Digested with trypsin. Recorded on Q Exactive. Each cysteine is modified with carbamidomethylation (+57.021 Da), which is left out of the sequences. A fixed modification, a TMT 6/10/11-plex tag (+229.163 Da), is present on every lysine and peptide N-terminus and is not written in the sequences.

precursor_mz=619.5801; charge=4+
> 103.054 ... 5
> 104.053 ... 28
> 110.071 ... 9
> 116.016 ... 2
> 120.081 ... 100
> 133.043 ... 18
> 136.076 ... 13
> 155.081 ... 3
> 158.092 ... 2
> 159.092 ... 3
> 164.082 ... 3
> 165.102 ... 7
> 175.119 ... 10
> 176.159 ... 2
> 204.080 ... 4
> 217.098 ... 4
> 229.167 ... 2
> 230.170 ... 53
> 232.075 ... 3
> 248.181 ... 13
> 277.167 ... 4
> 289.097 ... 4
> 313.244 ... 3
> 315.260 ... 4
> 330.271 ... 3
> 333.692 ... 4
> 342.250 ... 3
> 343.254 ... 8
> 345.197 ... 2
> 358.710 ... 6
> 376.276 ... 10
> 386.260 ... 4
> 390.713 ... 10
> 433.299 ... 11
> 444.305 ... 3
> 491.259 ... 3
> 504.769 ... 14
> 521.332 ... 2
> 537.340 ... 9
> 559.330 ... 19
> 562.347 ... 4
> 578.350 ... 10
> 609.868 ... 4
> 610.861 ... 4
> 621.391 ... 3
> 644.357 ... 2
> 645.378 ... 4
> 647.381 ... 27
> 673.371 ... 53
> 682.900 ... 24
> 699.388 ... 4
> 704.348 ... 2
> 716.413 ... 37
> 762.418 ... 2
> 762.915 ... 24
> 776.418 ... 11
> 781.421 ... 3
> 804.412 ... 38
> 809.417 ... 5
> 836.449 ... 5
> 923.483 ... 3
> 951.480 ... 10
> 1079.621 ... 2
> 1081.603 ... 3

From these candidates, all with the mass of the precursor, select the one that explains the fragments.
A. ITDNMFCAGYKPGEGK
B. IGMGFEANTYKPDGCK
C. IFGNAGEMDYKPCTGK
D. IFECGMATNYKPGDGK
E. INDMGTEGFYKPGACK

Option A, ITDNMFCAGYKPGEGK. Matches among the b and y ions: 15 for A, 2 for B, 3 for C, 3 for D and 2 for E.

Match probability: 99%
Fragment annotation:
m/z 104.053: Imm-M
m/z 120.081: Imm-F
m/z 133.043: Imm-C(cam)
m/z 136.076: Imm-Y
m/z 155.081: internal PG
m/z 204.080: internal CA-CO
m/z 230.170: cleaved tag
m/z 232.075: internal CA
m/z 289.097: internal CAG
m/z 315.260: a1
m/z 343.254: b1
m/z 358.710: y5 2+
m/z 376.276: y1
m/z 433.299: y2
m/z 444.305: b2
m/z 521.332: internal YK
m/z 537.340: y6 2+
m/z 559.330: b3
m/z 578.350: internal GYK
m/z 609.868: y7-H2O 2+
m/z 645.378: a4
m/z 647.381: y8 2+
m/z 673.371: b4
m/z 682.900: y9 2+
m/z 699.388: y5-NH3
m/z 716.413: y5
m/z 762.915: y10 2+
m/z 776.418: a5
m/z 804.412: b5
m/z 836.449: y11 2+
m/z 923.483: a6
m/z 951.480: b6